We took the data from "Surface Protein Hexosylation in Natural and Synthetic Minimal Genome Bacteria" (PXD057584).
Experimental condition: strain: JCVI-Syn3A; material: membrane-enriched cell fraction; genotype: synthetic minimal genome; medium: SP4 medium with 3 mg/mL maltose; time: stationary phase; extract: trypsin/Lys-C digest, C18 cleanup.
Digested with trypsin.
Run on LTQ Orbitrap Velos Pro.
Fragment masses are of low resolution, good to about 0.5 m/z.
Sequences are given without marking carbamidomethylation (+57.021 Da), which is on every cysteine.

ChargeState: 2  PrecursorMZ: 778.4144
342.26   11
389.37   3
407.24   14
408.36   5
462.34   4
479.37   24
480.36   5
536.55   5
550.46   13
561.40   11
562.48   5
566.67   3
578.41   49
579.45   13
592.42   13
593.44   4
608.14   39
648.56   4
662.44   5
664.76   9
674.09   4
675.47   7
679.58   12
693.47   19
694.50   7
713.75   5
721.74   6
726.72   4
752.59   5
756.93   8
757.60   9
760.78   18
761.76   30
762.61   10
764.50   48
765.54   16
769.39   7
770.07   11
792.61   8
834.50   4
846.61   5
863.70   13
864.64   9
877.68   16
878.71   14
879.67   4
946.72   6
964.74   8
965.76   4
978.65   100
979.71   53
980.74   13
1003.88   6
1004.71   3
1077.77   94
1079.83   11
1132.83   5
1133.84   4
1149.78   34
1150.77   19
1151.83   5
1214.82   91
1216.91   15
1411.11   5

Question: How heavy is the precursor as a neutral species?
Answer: 1554.814 Da, obtained as 2 × (m/z − 1.00728).

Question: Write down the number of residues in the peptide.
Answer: It has 14 residues.

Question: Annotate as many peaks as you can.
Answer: 407.24 (y3) | 592.42 (y5) | 693.47 (y6) | 764.50 (y7) | 877.68 (y8) | 978.65 (y9) | 1077.77 (y10) | 1214.82 (y11) | 608.14 (y11(2+)) | 664.76 (y12(2+)) | 721.74 (y13(2+)) | 342.26 (b3) | 479.37 (b4) | 578.41 (b5) | 679.58 (b6) | 792.61 (b7) | 863.70 (b8) | 964.74 (b9) | 1149.78 (b11) | 389.37 (y3-18) | 675.47 (y6-18) | 462.34 (b4-17) | 561.40 (b5-17) | 662.44 (b6-17) | 846.61 (b8-17) | 946.72 (b9-18) | 1132.83 (b11-17) | 550.46 (a5) | 408.36 (y3 isotope) | 480.36 (b4 isotope) | 579.45 (b5 isotope) | 593.44 (y5 isotope) | 694.50 (y6 isotope) | 765.54 (y7 isotope) | 864.64 (b8 isotope) | 965.76 (b9 isotope) | 979.71 (y9 isotope) | 1133.84 (b11-17 isotope) | 1150.77 (b11 isotope)

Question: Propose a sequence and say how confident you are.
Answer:
1. NNIHVTIATGQPYK | 0.99

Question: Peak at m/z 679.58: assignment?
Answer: Ion b6 is the peak at m/z 679.58: the first 6 residues (NNIHVT), charge 1+.